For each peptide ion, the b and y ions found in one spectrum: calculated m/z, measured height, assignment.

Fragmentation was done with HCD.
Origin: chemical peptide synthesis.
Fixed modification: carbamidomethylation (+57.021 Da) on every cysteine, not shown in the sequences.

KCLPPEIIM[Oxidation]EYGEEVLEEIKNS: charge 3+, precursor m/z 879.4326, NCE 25
[
106.050; 7 y1
220.093; 41 y2
348.188; 100 y3
402.217; 74 b3
419.728; 9 b7 2+
461.272; 38 y4
476.270; 17 b8 2+
549.788; 23 b9 2+
590.314; 31 y5
614.309; 44 b10 2+
695.841; 30 b11 2+
719.357; 42 y6
724.352; 16 b12 2+
725.365; 26 b6
769.865; 13 y13 2+
788.873; 24 b13 2+
832.441; 51 y7
838.449; 42 b7
843.382; 14 y14 2+
853.394; 69 b14 2+
902.928; 55 b15 2+
951.533; 29 b8
959.470; 44 b16 2+
1023.992; 34 b17 2+
1060.552; 13 y9
1088.513; 81 b18 2+
1118.041; 22 y19 2+
1145.055; 39 b19 2+
1246.616; 28 y11
]

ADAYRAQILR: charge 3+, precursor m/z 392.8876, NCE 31
[
175.119; 26 y1
187.071; 14 b2
288.203; 7 y2
378.746; 9 y6 2+
401.287; 5 y3
460.277; 26 y7 2+
495.796; 100 y8 2+
529.346; 5 y4
553.309; 62 y9 2+
600.383; 16 y5
]

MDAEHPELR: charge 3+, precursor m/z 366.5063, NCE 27
[
175.119; 9 y1
247.075; 4 b2
257.653; 24 y4 2+
288.203; 25 y2
318.112; 1 b3
326.182; 34 y5 2+
390.704; 5 y6 2+
417.246; 10 y3
426.222; 16 y7 2+
483.736; 49 y8 2+
514.298; 100 y4
651.357; 19 y5
780.400; 4 y6
]

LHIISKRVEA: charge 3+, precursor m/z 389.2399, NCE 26
[
251.150; 78 b2
301.685; 3 y5 2+
345.201; 12 y6 2+
364.234; 23 b3
401.743; 21 y7 2+
424.777; 4 b7 2+
458.285; 64 y8 2+
474.267; 10 y4
526.814; 100 y9 2+
538.832; 4 b9 2+
602.362; 10 y5
689.394; 61 y6
802.478; 44 y7
915.562; 8 y8
]

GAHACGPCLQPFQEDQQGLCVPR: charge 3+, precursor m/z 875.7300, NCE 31
[
175.119; 41 y1
266.125; 9 b3
272.172; 82 y2
371.240; 17 y3
406.152; 27 b8 2+
462.694; 15 b9 2+
479.250; 13 y8 2+
497.193; 13 b5
531.271; 37 y4
554.214; 20 b6
644.355; 9 y5
701.376; 63 y6
787.375; 34 y13 2+
811.297; 35 b8
829.435; 29 y7
924.381; 41 b9
957.493; 55 y8
1052.440; 100 b10
1072.520; 37 y9
1201.563; 32 y10
1329.622; 28 y11
1573.743; 45 y13
]